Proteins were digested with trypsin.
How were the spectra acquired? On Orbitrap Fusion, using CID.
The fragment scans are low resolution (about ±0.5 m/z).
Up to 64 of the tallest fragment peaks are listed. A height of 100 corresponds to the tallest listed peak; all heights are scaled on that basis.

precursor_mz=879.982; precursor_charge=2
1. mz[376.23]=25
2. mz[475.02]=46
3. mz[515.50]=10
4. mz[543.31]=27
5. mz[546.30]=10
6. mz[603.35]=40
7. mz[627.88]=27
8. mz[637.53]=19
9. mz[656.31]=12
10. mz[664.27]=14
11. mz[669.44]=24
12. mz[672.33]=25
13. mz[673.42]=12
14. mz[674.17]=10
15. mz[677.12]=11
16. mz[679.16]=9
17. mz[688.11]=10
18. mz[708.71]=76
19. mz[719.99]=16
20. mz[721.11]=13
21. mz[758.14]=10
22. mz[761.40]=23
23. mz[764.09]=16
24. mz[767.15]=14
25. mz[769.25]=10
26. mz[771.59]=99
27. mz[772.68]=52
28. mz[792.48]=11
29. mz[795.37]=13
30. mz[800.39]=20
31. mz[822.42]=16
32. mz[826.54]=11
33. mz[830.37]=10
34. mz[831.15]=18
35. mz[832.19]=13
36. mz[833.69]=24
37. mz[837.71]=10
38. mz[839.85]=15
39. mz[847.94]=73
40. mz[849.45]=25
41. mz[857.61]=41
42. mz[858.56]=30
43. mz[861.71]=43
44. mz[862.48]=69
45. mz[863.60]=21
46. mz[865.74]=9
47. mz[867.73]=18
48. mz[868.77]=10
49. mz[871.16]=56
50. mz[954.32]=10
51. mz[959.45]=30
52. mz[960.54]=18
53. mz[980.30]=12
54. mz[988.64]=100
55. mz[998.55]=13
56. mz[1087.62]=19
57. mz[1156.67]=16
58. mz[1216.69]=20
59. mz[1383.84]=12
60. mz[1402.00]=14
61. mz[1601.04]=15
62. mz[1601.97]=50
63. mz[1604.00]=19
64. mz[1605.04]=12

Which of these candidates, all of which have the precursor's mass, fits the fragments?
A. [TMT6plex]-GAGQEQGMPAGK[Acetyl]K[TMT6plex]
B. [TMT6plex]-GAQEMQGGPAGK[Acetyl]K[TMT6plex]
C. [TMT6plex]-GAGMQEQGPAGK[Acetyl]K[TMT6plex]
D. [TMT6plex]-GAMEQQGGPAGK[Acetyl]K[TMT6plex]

A
b and y ions matched: 16 for A, 10 for B, 10 for C and 9 for D.

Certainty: secure, 99%
Fragment ions:
376.23 → y1
543.31 → b4
546.30 → y2
603.35 → y3
672.33 → b5
673.42 → b5 isotope
771.59 → y5
772.68 → y5 isotope
800.39 → b6
857.61 → b7
871.16 → precursor-H2O++
959.45 → y7
960.54 → y7 isotope
988.64 → b8
1087.62 → y8
1156.67 → b10
1216.69 → y9